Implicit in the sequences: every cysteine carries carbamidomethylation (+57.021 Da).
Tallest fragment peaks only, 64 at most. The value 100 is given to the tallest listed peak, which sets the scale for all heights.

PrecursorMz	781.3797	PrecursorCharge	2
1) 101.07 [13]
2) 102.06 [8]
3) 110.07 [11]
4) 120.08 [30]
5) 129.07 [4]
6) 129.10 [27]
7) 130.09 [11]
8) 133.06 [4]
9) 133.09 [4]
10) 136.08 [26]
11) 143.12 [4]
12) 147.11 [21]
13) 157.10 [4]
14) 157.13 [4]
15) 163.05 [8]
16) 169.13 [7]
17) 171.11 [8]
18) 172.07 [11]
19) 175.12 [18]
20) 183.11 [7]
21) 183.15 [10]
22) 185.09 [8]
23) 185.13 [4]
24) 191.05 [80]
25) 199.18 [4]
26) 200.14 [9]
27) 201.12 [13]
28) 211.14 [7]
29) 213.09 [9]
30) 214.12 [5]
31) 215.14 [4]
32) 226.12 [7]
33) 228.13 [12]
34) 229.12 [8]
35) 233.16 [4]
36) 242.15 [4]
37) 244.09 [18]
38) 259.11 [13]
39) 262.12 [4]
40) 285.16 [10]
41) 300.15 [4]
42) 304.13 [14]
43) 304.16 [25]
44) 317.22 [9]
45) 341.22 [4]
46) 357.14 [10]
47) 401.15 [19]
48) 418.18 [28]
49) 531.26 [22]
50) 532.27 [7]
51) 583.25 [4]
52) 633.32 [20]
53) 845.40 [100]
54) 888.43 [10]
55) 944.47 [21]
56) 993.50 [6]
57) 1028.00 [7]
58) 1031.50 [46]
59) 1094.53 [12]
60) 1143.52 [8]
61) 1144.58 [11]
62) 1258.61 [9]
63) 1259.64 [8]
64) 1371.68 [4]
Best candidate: (+43.01)-M(+15.99)INLSVPDTIDER
Chance of being right: 0.99
Chemical formula: C64H108N18O25S | Monoisotopic mass: 1560.7454 Da | Precursor error: -0.3 ppm | Matched intensity: 58% | Backbone bonds with an ion: 10 of 12 | Precursor neutral mass: 1560.745 Da | Residues the ladder does not order: P7-D8, I10-D11
Peak assignments: 102.06 [imm. E], 163.05 [a1], 175.12 [y1], 183.11 [LS-H2O internal], 185.09 [PD-CO internal], 191.05 [b1], 200.14 [IN-CO internal], 201.12 [LS internal], 213.09 [PD internal], 215.14 [TI internal], 228.13 [IN internal], 229.12 [ID internal], 304.13 [b2], 304.16 [y2], 341.22 [INL internal], 401.15 [b3-NH3], 418.18 [b3], 531.26 [b4], 532.27 [y4], 633.32 [y5], 845.40 [y7], 944.47 [y8], 1031.50 [y9], 1144.58 [y10], 1258.61 [b11]

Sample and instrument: Organism(s): Homo sapiens. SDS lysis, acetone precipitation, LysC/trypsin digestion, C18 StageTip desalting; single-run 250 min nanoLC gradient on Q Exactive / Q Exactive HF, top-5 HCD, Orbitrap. The sample: material: cell line; strain: IGROV1CP. Digestion enzyme: trypsin. These are HCD spectra.